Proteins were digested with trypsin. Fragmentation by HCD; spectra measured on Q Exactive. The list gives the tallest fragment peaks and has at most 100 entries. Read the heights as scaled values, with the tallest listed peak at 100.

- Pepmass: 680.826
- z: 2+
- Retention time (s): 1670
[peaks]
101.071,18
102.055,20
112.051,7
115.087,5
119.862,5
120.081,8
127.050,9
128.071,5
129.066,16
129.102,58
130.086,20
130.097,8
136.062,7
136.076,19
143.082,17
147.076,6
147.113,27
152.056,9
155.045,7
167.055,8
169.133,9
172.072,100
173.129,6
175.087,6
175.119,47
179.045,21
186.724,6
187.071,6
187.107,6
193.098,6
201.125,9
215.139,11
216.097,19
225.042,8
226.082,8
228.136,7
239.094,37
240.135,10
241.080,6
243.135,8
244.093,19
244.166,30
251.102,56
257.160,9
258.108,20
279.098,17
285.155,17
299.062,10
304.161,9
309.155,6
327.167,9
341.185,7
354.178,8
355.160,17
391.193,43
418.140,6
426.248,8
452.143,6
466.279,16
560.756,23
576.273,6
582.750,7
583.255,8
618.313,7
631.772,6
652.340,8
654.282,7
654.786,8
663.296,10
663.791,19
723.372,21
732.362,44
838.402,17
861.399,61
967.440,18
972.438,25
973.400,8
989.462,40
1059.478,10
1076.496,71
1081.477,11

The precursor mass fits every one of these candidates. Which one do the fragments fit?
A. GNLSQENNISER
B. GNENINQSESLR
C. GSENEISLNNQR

A; GNLSQENNISER.

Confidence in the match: high, 99%
Ion assignments: 101.071 (immonium Q) | 102.055 (immonium E) | 155.045 (b2-NH3) | 172.072 (b2) | 175.119 (y1) | 257.160 (a3) | 285.155 (b3) | 304.161 (y2) | 354.178 (b4-H2O) | 355.160 (b4-NH3) | 391.193 (y3) | 618.313 (y5) | 732.362 (y6) | 861.399 (y7) | 972.438 (y8-NH3) | 989.462 (y8) | 1059.478 (y9-NH3) | 1076.496 (y9)